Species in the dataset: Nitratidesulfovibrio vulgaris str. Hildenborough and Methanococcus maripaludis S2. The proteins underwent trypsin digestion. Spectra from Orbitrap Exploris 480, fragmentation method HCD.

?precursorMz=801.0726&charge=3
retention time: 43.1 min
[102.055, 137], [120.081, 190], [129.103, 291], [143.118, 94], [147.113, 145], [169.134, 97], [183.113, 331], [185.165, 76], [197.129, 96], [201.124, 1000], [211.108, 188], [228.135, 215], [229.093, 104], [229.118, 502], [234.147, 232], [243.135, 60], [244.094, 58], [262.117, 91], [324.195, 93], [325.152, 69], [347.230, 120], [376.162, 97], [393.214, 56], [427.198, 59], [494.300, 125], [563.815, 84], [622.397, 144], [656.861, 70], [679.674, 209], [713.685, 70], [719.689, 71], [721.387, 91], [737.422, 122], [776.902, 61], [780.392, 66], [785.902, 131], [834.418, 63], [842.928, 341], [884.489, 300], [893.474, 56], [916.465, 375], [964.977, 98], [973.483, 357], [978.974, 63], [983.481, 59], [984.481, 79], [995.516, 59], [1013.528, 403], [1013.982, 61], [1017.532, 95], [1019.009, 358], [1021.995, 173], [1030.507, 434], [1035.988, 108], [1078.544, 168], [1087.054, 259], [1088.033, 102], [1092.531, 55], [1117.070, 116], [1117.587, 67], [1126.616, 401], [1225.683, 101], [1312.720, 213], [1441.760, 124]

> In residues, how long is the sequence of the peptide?
It contains 20 residues.

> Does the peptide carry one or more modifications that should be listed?
Negative.

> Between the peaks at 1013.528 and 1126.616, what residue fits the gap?
The residue mass of leucine or isoleucine (L/I) is 113.084, which matches the gap of 113.088.

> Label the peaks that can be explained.
147.11 = y1, 234.15 = y2, 347.23 = y3, 494.30 = y4, 622.40 = y5, 737.42 = y6, 884.49 = y7, 1013.53 = y8, 1126.62 = y9, 563.82 = y9++, 1225.68 = y10, 1312.72 = y11, 656.86 = y11++, 1441.76 = y12, 721.39 = y12++, 785.90 = y13++, 842.93 = y14++, 916.47 = y15++, 973.48 = y16++, 1030.51 = y17++, 1087.05 = y18++, 229.12 = b2, 129.10 = y1-H2O, 995.52 = y8-H2O, 776.90 = y13-H2O++, 834.42 = y14-NH3++, 964.98 = y16-NH3++, 1022.00 = y17-NH3++, 1078.54 = y18-NH3++, 211.11 = b2-H2O, 324.20 = b3-H2O, 102.06 = a1, 201.12 = a2, 228.14 = int LN, 229.09 = int NN, 243.14 = int LE, 244.09 = int NE, 262.12 = int NF, 376.16 = int NNF, 120.08 = imm(F)

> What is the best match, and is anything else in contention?
#1 EVLNNFNEESVLEFDKFLSK - secure, 99%

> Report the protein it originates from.
Triphosphoribosyl-dephospho-CoA synthetase related protein (MMP0213, Q6M0Q6, Methanococcus maripaludis), residues 240 to 259.

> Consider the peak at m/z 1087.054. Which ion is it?
m/z 1087.054 is identified as y18++, representing the last 18 residues (LNNFNEESVLEFDKFLSK), charge 2+.

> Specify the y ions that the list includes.
y1, y2, y3, y4, y5, y6, y7, y8, y9, y10, y11, y12, y13, y14, y15, y16, y17 and y18.